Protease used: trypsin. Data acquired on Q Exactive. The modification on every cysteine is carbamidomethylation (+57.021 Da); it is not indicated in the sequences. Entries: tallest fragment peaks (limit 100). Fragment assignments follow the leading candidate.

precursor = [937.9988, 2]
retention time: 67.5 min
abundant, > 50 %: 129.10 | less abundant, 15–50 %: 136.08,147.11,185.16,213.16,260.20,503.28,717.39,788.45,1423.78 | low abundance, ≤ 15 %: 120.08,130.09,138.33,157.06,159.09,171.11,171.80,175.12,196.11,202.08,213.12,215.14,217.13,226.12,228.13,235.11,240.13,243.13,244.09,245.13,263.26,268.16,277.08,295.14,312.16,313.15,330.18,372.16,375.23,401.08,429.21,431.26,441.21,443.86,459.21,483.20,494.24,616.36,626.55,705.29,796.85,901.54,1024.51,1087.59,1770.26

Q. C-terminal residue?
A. Lysine, i.e. K.

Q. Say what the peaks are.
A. 147.11: y_1, 260.20: y_2, 375.23: y_3, 503.28: y_5, 616.36: y_6, 788.45: y_8, 901.54: y_9, 1087.59: y_10, 202.08: b_2, 330.18: b_3, 459.21: b_4, 129.10: y_1-H2O, 130.09: y_1-NH3, 312.16: b_3-H2O, 313.15: b_3-NH3, 441.21: b_4-H2O, 244.09: int GAD, 429.21: int LEW, 159.09: imm. W

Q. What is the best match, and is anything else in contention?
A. NSKESLEWLATIGADLK
Reliability: 99%

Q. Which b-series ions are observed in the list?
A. b2, b3 and b4.

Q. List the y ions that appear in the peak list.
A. y1, y2, y3, y5, y6, y8, y9 and y10.

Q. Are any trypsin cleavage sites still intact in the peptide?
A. missed=1; after K3.

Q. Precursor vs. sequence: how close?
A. By calculation the m/z is 937.9965, which means an error of +2.4 ppm.